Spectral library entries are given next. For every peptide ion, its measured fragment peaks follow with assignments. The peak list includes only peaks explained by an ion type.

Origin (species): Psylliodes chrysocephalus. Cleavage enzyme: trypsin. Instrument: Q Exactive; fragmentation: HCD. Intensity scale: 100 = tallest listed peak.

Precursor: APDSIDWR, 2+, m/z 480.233
70.0658: 27 [Imm-P]
86.0969: 100 [Imm-L/I]
88.0396: 3 [Imm-D]
141.1021: 17 [a2]
158.0923: 1 [y1-NH3]
159.0910: 5 [Imm-W]
169.0970: 9 [b2]
175.1197: 8 [y1]
284.1243: 3 [b3]
300.1210: 2 [internal PDS]
361.1979: 33 [y2]
435.7044: 5 [y7-H2O^2]
444.7139: 30 [y7^2]
476.2216: 5 [y3]
528.2284: 6 [internal PDSID]
589.3071: 2 [y4]
676.3433: 15 [y5]
791.3691: 16 [y6]
Match probability: 99%

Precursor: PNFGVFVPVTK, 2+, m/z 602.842
84.0813: 23 [Imm-K-NH3]
87.0558: 12 [Imm-N]
120.0810: 23 [Imm-F]
129.1024: 35 [y1-H2O]
130.0865: 13 [y1-NH3]
147.1129: 28 [y1]
184.1082: 17 [a2]
195.0759: 4 [b2-NH3]
212.1030: 100 [b2]
230.1499: 6 [y2-H2O]
248.1606: 33 [y2]
298.1757: 9 [internal PVT]
304.1660: 8 [internal FGV]
319.1394: 4 [internal NFG]
359.1714: 19 [b3]
399.1663: 18 [b4-NH3]
403.2336: 4 [internal GVFV]
416.1928: 11 [b4]
426.2708: 4 [y4-H2O]
444.2812: 94 [y4]
487.2676: 6 [a5]
515.2651: 8 [b5]
543.3511: 10 [y5]
594.3209: 6 [parent-NH3^2]
645.3009: 5 [b6-NH3]
662.3290: 7 [b6]
690.4189: 26 [y6]
761.3992: 6 [b7]
789.4929: 8 [y7]
846.5090: 24 [y8]
993.5751: 20 [y9]
1107.6191: 12 [y10]
Match probability: 99%

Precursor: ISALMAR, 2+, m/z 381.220
86.0969: 100 [Imm-L/I]
104.0530: 3 [Imm-M]
157.1329: 3 [internal AL-CO]
173.1288: 11 [a2]
175.1197: 6 [y1]
183.1128: 5 [b2-H2O]
185.1287: 2 [internal AL]
201.1232: 7 [b2]
217.1366: 8 [internal LM-CO]
245.1314: 1 [internal LM]
246.1575: 1 [y2]
254.1496: 3 [b3-H2O]
377.1950: 5 [y3]
490.2768: 5 [y4]
561.3160: 8 [y5]
648.3471: 13 [y6]
Match probability: 99%

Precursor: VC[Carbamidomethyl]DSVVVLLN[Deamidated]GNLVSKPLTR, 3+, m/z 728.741
171.1490: 11 [internal VV-CO]
175.1191: 22 [y1]
185.1642: 16 [internal VL-CO]
187.1073: 9 [internal SV]
187.1443: 9 [internal LT-CO]
197.1282: 11 [internal LT-H2O]
199.1440: 36 [internal VV]
199.1795: 12 [internal LL-CO]
200.1391: 9 [internal NL-CO]
201.1233: 18 [internal LN[Deamidated]-CO]
213.1596: 22 [internal VL]
215.1388: 9 [internal LT]
227.1748: 12 [internal LL]
228.1331: 12 [internal NL]
229.1172: 7 [internal LN[Deamidated]]
232.1115: 21 [a2]
260.1063: 66 [b2]
268.1651: 8 [internal SVV-H2O]
276.0648: 35 [internal C[Carbamidomethyl]D]
284.1240: 35 [internal DSV-H2O]
286.1753: 14 [internal SVV]
287.0976: 5 [internal N[Deamidated]GN]
298.2114: 13 [internal VVV]
302.1343: 20 [internal DSV]
312.2273: 28 [internal VVL]
345.0846: 18 [internal C[Carbamidomethyl]DS-H2O]
363.0966: 22 [internal C[Carbamidomethyl]DS]
375.1324: 42 [b3]
385.2430: 11 [internal SVVV]
400.1802: 12 [internal LN[Deamidated]GN]
401.2037: 33 [internal DSVV]
434.1673: 11 [a4]
444.1547: 57 [b4-H2O]
462.1657: 48 [b4]
486.3055: 55 [y4]
533.2396: 18 [a5]
542.8276: 32 [y10^2]
543.2222: 26 [b5-H2O]
561.2319: 30 [b5]
600.3412: 89 [y11^2]
614.3928: 12 [y5]
642.2930: 11 [b6-H2O]
656.8830: 99 [y12^2]
660.3007: 25 [b6]
701.4327: 63 [y6]
713.4256: 72 [y13^2]
759.3770: 10 [b7]
762.9598: 73 [y14^2]
800.4990: 42 [y7]
812.4930: 63 [y15^2]
862.0222: 11 [y16^2]
905.5322: 12 [y17^2]
913.5773: 11 [y8]
963.0589: 20 [y18^2]
1043.0645: 9 [y19^2]
1084.6543: 33 [y10]
1182.6417: 10 [y11-NH3]
1199.6725: 100 [y11]
1312.7563: 51 [y12]
1425.8369: 27 [y13]
1524.8969: 8 [y14]
Match probability: 99%